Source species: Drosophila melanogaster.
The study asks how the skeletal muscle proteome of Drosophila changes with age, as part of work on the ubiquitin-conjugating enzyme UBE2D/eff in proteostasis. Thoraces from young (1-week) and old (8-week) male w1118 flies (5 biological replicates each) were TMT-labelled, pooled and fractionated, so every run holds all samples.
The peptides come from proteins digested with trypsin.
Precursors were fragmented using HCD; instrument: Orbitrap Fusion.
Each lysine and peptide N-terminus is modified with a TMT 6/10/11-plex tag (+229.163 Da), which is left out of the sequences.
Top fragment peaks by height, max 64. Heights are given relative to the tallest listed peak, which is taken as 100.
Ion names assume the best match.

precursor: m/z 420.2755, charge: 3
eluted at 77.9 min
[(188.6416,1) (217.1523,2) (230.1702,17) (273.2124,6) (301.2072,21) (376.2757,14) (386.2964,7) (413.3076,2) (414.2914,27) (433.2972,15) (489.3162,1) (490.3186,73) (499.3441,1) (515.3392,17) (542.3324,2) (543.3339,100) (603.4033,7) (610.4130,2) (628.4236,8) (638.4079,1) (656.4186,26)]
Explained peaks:
  188.6416 y1^2+
  217.1523 y2^2+
  230.1702 tag ion
  273.2124 a1
  301.2072 b1
  376.2757 y1
  386.2964 a2
  414.2914 b2
  433.2972 y2
  490.3186 y3
  515.3392 a3
  543.3339 b3
  603.4033 y4
  628.4236 a4
  638.4079 b4-H2O
  656.4186 b4
Sequence: AIELLGGK
Posterior probability: 99%
Runners-up: none found
Mass error: -1.2 ppm; Explained intensity: 98%; Backbone bonds with an ion: 7 of 7; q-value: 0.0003; Neutral mass: 1257.805 Da; Residues whose order the peaks leave open: none